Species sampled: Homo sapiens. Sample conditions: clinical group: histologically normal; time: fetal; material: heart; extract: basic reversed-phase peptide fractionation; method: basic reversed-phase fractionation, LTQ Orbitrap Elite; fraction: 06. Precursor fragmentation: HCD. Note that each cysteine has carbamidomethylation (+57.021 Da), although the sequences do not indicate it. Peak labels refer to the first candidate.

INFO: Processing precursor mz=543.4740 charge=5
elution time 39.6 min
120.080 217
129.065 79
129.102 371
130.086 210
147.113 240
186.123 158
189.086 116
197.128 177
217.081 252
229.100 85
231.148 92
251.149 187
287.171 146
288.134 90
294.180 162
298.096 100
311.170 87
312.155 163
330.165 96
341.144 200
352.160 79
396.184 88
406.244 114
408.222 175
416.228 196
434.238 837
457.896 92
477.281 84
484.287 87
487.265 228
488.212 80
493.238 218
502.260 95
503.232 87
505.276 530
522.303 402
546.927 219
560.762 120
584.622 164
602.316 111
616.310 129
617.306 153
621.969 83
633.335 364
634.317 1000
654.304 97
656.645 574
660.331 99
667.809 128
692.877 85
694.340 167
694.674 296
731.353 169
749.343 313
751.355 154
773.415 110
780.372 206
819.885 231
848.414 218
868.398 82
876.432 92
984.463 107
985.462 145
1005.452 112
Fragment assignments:
- imm. F, 120.080
- y1-H2O+, 129.102
- y1-NH3+, 130.086
- y1+, 147.113
- b2+, 186.123
- internal SE-CO, 189.086
- internal SE, 217.081
- internal LH, 251.149
- b3+, 287.171
- y2+, 294.180
- internal HC, 298.096
- internal VDP, 312.155
- internal LSE, 330.165
- internal PEN, 341.144
- internal HVD, 352.160
- a4+, 406.244
- y3+, 408.222
- b4-H2O+, 416.228
- b4+, 434.238
- a5+, 477.281
- b5-H2O+, 487.265
- internal PENF, 488.212
- y8++, 493.238
- b5+, 505.276
- y13+++, 546.927
- y14+++, 584.622
- b6-NH3+, 616.310
- b6+, 633.335
- y5+, 634.317
- y16+++, 656.645
- y17+++, 694.340
- y17+++ 13C, 694.674
- y6+, 749.343
- y12++, 751.355
- y13++, 819.885
- y7+, 848.414
- y14++, 876.432
- y16++, 984.463
- y8+, 985.462
Plausible peptides:
1. KGTFAQLSELHCDKLHVDPENFK	98%
Modifications: only the fixed ones
Chemical formula: C120H185N33O37S
Theoretical neutral mass: 2712.3330 Da
Error: +0.2 ppm
Bonds covered: 16 of 22